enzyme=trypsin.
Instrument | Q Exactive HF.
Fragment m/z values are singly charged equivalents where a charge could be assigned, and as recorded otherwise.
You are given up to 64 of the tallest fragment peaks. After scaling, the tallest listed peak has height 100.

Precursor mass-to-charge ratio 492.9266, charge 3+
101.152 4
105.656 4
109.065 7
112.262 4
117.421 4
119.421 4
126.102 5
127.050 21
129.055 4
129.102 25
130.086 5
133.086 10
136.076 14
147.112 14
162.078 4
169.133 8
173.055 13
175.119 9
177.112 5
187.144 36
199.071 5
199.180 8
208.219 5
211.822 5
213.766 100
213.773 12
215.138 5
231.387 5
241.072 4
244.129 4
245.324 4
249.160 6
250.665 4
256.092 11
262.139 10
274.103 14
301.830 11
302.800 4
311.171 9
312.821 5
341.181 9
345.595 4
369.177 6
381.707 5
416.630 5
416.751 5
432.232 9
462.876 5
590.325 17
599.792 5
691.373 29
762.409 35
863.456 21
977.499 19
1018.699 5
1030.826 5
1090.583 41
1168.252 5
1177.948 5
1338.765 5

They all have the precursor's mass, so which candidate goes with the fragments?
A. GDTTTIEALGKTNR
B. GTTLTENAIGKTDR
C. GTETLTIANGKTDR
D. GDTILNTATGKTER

D, namely GDTILNTATGKTER.

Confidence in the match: secure
Explained peaks: 175.119 = y1, 590.325 = y5, 691.373 = y6, 762.409 = y7, 381.707 = y7^2, 863.456 = y8, 432.232 = y8^2, 977.499 = y9, 1090.583 = y10, 173.055 = b2, 274.103 = b3, 256.092 = b3-18, 369.177 = b4-18